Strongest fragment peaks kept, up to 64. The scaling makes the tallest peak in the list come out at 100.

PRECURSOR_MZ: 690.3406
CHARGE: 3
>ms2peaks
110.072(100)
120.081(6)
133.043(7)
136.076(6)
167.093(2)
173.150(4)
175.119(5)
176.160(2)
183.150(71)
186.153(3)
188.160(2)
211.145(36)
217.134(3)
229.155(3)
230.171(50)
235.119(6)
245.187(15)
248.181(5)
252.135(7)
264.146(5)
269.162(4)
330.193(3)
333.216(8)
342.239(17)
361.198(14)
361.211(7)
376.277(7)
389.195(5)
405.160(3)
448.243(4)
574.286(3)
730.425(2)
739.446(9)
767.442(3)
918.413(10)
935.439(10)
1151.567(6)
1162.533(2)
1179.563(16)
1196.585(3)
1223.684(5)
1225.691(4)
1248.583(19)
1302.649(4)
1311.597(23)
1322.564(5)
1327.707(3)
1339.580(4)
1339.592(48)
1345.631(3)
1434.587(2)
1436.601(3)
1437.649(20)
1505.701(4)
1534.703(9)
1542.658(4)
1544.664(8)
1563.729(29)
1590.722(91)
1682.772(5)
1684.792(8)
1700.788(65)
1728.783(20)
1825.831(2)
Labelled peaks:
- imm. H, 110.072
- imm. F, 120.081
- imm. C(cam), 133.043
- cleaved tag, 230.171
- y2, 245.187
- int PPG, 252.135
- a1, 333.216
- y3, 342.239
- b1, 361.211
- int PPGH, 389.195
- int PFC(cam), 405.160
- b2, 448.243
- y7, 730.425
- b7-NH3, 918.413
- b7, 935.439
- a9, 1151.567
- b9-NH3, 1162.533
- b9, 1179.563
- a10, 1311.597
- b10-NH3, 1322.564
- b10, 1339.592
- b13, 1590.722
What it could be:
1. (tmt)-MSC(cam)GGGRPFC(cam)PPGHPLL [99%]
Molecular formula: C87[13C]4H142N25[15N]O23S3
Calculated monoisotopic mass: 2068.0008 Da
Cleavages seen: 8 of 16
From protein: ATPase family AAA domain-containing protein 3B (ATAD3B, Q5T9A4)
Observed mass: 2068.000 Da
Residues whose order the peaks leave open: C3-R7, P8-F9, P11-G13

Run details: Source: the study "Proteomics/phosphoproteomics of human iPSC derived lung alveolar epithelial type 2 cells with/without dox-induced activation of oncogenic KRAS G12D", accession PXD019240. The sample is from Homo sapiens. Protease used: trypsin. The instrument was Q Exactive HF-X. Where isotope peaks gave a fragment's charge, it was converted to its singly charged m/z.